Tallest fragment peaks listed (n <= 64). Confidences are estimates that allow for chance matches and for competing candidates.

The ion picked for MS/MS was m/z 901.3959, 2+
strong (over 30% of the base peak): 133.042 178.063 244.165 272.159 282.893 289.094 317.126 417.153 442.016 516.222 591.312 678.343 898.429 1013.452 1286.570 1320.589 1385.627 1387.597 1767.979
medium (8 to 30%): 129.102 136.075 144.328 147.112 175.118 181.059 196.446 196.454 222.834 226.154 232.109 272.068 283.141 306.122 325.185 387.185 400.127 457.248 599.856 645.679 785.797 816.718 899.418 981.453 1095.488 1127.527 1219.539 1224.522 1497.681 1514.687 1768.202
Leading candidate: C(cam)QQVC(cam)IDGYSPSYPK (0.99)
Mods: carbamidomethylation on C1 and carbamidomethylation on C5
Chemical formula: C77H116N20O26S2
Calculated monoisotopic mass: 1800.7811 Da
Precursor mass error: -2.1 ppm
Explained intensity: 47%
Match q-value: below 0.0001
From protein: Cathepsin B (LOC115573946, A0A671TXD6)
Taxon: Sparus aurata
Neutral mass: 1800.777 Da
Residues whose order the peaks leave open: C1-Q2, C5-I6, G8-Y9, P11-Y13
What each peak is: {"129.10": "y1-18", "133.04": "a1", "136.08": "imm Y", "147.11": "y1", "226.15": "y2-18", "244.17": "y2", "272.07": "b2-17", "289.09": "b2", "400.13": "b3-17", "417.15": "b3", "516.22": "b4", "591.31": "y5", "678.34": "y6", "898.43": "y8", "1013.45": "y9", "1286.57": "y11", "1385.63": "y12"}

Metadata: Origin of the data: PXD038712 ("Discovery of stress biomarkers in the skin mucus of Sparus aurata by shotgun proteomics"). The specimen is from Sparus aurata. Conditions of this sample: material: skin mucus; treatment: repeated net-handling. The enzyme used for digestion was trypsin. Recorded on Q Exactive.